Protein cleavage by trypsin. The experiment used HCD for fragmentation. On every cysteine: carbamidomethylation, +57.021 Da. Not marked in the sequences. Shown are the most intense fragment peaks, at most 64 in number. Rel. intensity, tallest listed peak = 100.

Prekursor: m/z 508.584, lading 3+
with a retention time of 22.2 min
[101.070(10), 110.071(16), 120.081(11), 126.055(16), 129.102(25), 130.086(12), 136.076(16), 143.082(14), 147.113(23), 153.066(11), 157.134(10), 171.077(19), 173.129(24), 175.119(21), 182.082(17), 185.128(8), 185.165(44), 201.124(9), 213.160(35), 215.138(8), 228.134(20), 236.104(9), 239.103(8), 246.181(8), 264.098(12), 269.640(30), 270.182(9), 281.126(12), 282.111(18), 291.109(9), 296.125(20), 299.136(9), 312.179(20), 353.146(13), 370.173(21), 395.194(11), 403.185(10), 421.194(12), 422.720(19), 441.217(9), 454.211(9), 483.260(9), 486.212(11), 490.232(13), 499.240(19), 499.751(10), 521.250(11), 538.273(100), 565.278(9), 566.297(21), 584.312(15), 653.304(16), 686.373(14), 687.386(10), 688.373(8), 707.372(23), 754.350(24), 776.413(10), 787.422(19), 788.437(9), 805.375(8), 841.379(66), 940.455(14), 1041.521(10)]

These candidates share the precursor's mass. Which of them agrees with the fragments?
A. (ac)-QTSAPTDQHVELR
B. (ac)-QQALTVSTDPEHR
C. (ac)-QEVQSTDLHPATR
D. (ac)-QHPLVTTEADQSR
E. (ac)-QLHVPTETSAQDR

B fits best.

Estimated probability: 99%
Ion assignments: 101.070 = Imm-Q, 110.071 = Imm-H, 143.082 = a1, 157.134 = int. AL-CO, 171.077 = b1, 173.129 = int. TV-CO, 175.119 = y1, 185.128 = int. AL, 201.124 = int. TV, 215.138 = int. LT, 269.640 = y4++, 281.126 = b2-H2O, 282.111 = b2-NH3, 299.136 = b2, 312.179 = y2, 353.146 = b3-NH3, 370.173 = b3, 403.185 = int. VSTD, 421.194 = y7++, 441.217 = y3, 483.260 = b4, 521.250 = y9++, 538.273 = y4, 566.297 = b5-H2O, 584.312 = b5, 653.304 = y5, 754.350 = y6, 841.379 = y7, 940.455 = y8